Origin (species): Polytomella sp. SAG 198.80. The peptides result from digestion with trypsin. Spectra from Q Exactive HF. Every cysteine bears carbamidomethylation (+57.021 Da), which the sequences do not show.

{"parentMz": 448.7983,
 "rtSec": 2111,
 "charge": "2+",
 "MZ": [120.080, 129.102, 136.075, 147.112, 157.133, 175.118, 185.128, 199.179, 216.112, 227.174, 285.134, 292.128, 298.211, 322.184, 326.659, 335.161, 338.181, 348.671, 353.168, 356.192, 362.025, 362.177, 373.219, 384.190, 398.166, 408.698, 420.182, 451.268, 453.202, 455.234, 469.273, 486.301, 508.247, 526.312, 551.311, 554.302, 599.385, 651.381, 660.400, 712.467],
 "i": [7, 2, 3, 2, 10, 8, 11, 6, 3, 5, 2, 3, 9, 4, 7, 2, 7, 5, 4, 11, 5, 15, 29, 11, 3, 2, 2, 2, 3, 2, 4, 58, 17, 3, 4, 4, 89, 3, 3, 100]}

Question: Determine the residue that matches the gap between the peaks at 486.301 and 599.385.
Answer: Observed difference: 113.084. Matching residue: leucine or isoleucine (L/I). Residue mass: 113.084.

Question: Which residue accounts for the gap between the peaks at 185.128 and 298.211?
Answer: A gap of 113.083 fits leucine or isoleucine (L/I), residue mass 113.084.

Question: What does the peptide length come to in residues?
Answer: A total of 8 residues.

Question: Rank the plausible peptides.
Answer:
  ALLLLPTR | 99%

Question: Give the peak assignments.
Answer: 175.118 [y1 +R]; 373.219 [y3 +PT]; 486.301 [y4 +L]; 599.385 [y5 +L]; 712.467 [y6 +L]; 185.128 [b2 +AL]; 298.211 [b3 +L]; 356.192 [y3-NH3]; 469.273 [y4-NH3]; 157.133 [a2]; 199.179 [int LL-CO]; 227.174 [int LL]

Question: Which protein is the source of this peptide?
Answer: CCAAT-binding factor domain-containing protein (PPAR00522_LOCUS6075, A0A7S0YD13, Polytomella parva), residues 113 to 120.

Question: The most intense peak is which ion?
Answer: m/z 712.467 is identified as y6, representing the last 6 residues (LLLPTR), charge 1+.

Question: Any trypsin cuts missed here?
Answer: No missed sites.